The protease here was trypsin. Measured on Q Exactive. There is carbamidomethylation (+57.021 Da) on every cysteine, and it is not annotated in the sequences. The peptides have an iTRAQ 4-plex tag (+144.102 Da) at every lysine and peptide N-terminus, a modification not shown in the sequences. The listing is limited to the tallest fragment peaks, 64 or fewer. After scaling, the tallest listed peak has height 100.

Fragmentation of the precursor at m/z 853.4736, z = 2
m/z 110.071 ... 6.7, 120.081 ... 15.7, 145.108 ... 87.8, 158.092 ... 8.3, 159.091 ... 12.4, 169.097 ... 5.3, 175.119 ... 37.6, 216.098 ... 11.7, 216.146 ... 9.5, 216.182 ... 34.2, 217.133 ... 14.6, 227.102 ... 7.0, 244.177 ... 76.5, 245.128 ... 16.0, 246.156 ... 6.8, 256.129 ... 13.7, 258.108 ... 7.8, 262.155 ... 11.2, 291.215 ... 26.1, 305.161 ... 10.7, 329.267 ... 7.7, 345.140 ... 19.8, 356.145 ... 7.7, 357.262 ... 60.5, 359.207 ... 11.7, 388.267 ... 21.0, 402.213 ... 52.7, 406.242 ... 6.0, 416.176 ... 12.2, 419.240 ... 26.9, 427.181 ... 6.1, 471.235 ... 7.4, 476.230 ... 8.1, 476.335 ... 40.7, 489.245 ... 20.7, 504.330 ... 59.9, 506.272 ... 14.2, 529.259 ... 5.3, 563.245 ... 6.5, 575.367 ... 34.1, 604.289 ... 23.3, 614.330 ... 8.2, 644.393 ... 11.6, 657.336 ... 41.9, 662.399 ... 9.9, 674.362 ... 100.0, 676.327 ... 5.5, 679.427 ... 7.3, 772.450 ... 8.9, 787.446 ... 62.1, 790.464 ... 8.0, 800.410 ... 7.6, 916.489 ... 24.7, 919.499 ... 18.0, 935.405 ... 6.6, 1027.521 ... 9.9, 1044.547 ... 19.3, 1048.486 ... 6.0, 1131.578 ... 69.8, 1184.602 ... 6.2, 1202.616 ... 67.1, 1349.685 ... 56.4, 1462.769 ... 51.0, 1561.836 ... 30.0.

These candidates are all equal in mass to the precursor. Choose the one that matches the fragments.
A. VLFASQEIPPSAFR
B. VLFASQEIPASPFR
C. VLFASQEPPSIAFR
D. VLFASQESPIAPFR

Answer: B
Matched b and y fragment ions: 16 for A, 18 for B, 15 for C and 16 for D.

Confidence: 99%
Annotated peaks:
* 674.362 = y6
* 145.108 = cleaved tag
* 244.177 = b1
* 1131.578 = y10
* 1202.616 = y11
* 787.446 = y7
* 357.262 = b2
* 504.330 = b3
* 1349.685 = y12
* 402.213 = y3-17
* 1462.769 = y13
* 657.336 = y6-17
* 476.335 = a3
* 175.119 = y1
* 216.182 = a1
* 575.367 = b4
* 419.240 = y3
* 916.489 = y8
* 489.245 = y4-17
* 345.140 = internal-SQE
* 1044.547 = y9
* 919.499 = b7
* 245.128 = internal-PF
* 120.081 = Imm-F
* 217.133 = internal-PF-28
* 506.272 = y4
* 256.129 = internal-PAS
* 416.176 = internal-ASQE
* 216.098 = internal-SQ
* 644.393 = b5-18
* 305.161 = y2-17
* 662.399 = b5
* 1027.521 = y9-17
* 772.450 = b6-18
* 158.092 = y1-17
* 790.464 = b6
* 258.108 = internal-QE
* 329.267 = a2
* 1184.602 = y11-18
* 169.097 = internal-PA